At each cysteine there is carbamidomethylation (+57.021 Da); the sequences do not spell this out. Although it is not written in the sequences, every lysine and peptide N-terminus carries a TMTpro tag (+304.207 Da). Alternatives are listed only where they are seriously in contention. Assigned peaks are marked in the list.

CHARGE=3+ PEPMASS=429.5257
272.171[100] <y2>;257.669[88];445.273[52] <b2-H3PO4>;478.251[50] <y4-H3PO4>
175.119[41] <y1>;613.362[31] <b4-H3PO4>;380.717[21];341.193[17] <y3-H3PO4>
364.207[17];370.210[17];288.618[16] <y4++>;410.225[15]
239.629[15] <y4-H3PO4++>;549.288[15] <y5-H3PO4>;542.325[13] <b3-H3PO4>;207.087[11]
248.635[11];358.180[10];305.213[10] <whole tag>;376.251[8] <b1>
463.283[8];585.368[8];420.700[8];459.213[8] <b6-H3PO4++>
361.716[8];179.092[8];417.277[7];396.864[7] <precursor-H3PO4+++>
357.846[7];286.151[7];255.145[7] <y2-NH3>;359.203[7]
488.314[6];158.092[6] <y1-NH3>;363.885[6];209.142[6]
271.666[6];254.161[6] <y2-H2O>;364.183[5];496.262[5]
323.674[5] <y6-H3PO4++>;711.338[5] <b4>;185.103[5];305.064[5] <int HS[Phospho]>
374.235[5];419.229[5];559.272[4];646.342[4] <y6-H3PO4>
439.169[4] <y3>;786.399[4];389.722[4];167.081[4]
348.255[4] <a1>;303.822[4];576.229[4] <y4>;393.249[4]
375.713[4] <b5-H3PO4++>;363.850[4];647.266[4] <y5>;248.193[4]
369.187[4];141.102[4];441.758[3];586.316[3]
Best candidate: AS[Phospho]PAHS[Phospho]PR
P(correct): 0.99
Formula: C42[13C]7H82N14[15N]2O20P2 | Error: +0.8 ppm | Matched intensity: 56% | Bond coverage: 6 of 7 | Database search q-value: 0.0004 | From protein: Transducin-like enhancer protein 1 (TLE1, Q04724) | Location: 262-269 | Taxon: Homo sapiens | Observed mass: 1285.555 Da | Order not shown by the fragments: S2-P3

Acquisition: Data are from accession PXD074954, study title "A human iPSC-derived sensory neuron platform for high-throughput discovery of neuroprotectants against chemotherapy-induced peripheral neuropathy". The specimen is from Homo sapiens. The proteins had been digested by trypsin. How were the spectra acquired? On Orbitrap Ascend, using HCD.